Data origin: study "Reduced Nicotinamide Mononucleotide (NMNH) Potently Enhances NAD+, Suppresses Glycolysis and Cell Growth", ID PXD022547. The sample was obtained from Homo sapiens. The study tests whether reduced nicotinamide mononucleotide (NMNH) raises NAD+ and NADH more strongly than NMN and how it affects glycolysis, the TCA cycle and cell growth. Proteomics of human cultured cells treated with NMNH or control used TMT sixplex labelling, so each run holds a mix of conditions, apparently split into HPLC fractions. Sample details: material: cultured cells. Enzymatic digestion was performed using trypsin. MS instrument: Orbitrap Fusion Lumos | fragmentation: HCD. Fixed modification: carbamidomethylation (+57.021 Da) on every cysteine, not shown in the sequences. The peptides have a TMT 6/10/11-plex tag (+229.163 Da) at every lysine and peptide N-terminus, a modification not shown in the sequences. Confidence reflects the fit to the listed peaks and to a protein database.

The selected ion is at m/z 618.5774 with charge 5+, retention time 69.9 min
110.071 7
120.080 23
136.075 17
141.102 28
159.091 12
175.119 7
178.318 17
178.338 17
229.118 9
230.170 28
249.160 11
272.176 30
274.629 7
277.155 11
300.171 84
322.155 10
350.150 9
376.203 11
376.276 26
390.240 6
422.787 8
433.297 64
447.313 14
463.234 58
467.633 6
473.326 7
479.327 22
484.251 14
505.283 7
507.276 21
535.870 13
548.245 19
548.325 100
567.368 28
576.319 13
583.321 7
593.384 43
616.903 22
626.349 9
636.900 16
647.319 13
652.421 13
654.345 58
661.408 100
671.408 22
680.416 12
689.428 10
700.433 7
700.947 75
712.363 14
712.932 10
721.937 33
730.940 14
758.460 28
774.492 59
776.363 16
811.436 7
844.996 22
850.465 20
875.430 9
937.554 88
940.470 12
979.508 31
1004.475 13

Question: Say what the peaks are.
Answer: {"cleaved tag": 230.170, "y1": 376.276, "b4^2": 422.787, "y2": 447.313, "y9^3": 467.633, "b5^2": 479.327, "b6^2": 535.870, "y6^2": 567.368, "b7^2": 593.384, "y7^2": 616.903, "b8^2": 636.900, "y8^2": 652.421, "b9-H2O^2": 671.408, "b9^2": 680.416, "y9^2": 700.947, "b10-H2O^2": 721.937, "b10^2": 730.940, "y10^2": 758.460, "b12^2": 844.996}

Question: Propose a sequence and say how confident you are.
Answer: KGSLLIDSSTIDPAVSKELAK (secure, 99%)

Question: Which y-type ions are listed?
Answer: y1, y2, y6, y7, y8, y9 and y10.

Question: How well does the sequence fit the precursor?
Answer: By calculation the m/z is 618.5786, which means an error of -1.9 ppm.

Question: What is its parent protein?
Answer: 3-hydroxyisobutyrate dehydrogenase, mitochondrial (HIBADH, P31937), residues 125 to 145.

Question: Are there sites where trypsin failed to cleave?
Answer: Yes, 2; the enzyme did not cut after K1 and K17.